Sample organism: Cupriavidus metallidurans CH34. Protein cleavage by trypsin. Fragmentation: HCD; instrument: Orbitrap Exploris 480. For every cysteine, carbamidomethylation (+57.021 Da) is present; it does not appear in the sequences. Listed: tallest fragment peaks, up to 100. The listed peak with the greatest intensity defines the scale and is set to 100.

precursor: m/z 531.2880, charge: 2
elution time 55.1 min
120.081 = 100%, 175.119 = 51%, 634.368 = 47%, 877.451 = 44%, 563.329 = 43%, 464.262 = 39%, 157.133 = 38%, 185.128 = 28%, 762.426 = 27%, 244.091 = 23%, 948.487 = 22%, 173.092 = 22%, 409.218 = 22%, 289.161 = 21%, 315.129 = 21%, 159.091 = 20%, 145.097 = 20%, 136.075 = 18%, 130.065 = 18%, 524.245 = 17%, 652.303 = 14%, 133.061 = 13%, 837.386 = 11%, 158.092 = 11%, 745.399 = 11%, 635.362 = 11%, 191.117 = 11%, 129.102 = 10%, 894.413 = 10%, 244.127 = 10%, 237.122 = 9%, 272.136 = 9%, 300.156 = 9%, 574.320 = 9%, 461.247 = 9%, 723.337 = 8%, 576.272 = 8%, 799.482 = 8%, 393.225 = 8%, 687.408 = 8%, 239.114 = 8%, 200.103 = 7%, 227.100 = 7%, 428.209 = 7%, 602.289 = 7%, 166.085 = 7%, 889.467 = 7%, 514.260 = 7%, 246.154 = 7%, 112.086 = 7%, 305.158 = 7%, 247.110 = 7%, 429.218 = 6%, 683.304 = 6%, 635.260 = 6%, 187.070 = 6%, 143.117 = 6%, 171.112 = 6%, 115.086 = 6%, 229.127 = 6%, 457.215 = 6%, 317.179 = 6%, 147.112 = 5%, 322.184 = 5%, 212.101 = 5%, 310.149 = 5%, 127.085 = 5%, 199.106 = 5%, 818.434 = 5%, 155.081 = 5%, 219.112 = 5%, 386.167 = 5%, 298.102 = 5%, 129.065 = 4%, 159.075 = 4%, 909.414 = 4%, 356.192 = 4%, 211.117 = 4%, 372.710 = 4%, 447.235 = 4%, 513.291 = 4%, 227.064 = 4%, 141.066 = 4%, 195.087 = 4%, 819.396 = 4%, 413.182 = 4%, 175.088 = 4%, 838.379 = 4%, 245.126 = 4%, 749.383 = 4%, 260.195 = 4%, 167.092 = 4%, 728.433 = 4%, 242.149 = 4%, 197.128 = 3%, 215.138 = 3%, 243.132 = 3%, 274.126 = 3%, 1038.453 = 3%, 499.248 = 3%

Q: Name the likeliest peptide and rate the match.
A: LADQAVAAFR
Reliability: 0.99

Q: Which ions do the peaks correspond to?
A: immonium F (120.08) | y(1) (175.12) | y(6) (634.37) | y(8) (877.45) | y(5) (563.33) | y(4) (464.26) | a(2) (157.13) | b(2) (185.13) | y(7) (762.43) | int(DQ) (244.09) | y(9) (948.49) | int(ADQ) (315.13) | y(1)-NH3 (158.09) | y(7)-NH3 (745.40) | b(3) (300.16) | y(3) (393.23) | int(QA) (200.10) | b(4) (428.21) | immonium R-NH3 (112.09) | y(2)-NH3 (305.16) | int(AD) (187.07) | int(AV-CO) (143.12) | int(AV) (171.11) | y(2) (322.18) | int(ADQA) (386.17) | int(AD-CO) (159.08) | y(4)-NH3 (447.24) | int(AVA) (242.15) | b(5) (499.25)
Probably mixed in: FATHPEWAQDYAR/3 at m/z 531.25, with b(2) (219.11) | y(2) (246.15) | y(3) (409.22) | b(4) (457.22) | y(4) (524.25) | y(5) (652.30) | y(6) (723.34) | y(7) (909.41)